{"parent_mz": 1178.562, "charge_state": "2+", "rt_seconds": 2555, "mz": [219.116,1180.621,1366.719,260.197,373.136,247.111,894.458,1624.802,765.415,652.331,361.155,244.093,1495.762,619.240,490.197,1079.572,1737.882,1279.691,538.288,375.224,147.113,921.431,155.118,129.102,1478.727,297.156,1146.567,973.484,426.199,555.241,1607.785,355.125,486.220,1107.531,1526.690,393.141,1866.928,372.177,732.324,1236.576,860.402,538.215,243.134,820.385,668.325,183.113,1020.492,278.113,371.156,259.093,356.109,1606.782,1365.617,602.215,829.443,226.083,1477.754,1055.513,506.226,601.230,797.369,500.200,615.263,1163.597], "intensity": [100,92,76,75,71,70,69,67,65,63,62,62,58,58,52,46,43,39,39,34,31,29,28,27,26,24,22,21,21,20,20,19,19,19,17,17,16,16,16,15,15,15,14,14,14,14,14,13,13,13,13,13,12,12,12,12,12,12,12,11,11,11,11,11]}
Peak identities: 129.102: y1-H2O+ | 147.113: y1+ | 183.113: b2-CH4SO+ | 219.116: a2+ | 226.083: NE-H2O internal | 243.134: EL internal | 244.093: NE internal | 247.111: b2+ | 259.093: EE internal | 260.197: y2+ | 278.113: NY internal | 297.156: b3-CH4SO+ | 355.125: NEE-H2O internal | 361.155: b3+ | 372.177: EEL internal | 373.136: NEE internal | 375.224: y3+ | 393.141: NYD internal | 426.199: b4-CH4SO+ | 486.220: NEEL internal | 490.197: b4+ | 506.226: LNYD internal | 538.288: y4+ | 555.241: b5-CH4SO+ | 601.230: b5-H2O+ | 602.215: b5-NH3+ | 619.240: b5+ | 652.331: y5+ | 668.325: b6-CH4SO+ | 732.324: b6+ | 765.415: y6+ | 797.369: b7-CH4SO+ | 894.458: y7+ | 1055.513: y17++ | 1079.572: y8+ | 1146.567: precursor-CH4SO++ | 1163.597: y9-NH3+ | 1180.621: y9+ | 1279.691: y10+ | 1366.719: y11+ | 1477.754: y12-H2O+ | 1478.727: y12-NH3+ | 1495.762: y12+ | 1607.785: y13-NH3+ | 1624.802: y13+ | 1737.882: y14+ | 1866.928: y15+
Candidate: M(ox)VNEELEESVTK(cam)ELNYDLK
Estimated probability: 90%
Alternatives: none close
PTMs: oxidation on M1 and carbamidomethylation on K12
Formula: C100H162N24O39S
Theoretical neutral mass: 2355.1152 Da
Explained intensity: 86%
Bond coverage: 17 of 18
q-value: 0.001
Measured neutral mass: 2355.109 Da
Residues the ladder does not order: M1-V2

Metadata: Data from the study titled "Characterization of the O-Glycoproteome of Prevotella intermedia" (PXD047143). organism=Prevotella intermedia ATCC 25611 = DSM 20706. The sample: strain: ATCC 25611. Proteins were cut into peptides with trypsin. The peptides were measured on Orbitrap Fusion Lumos.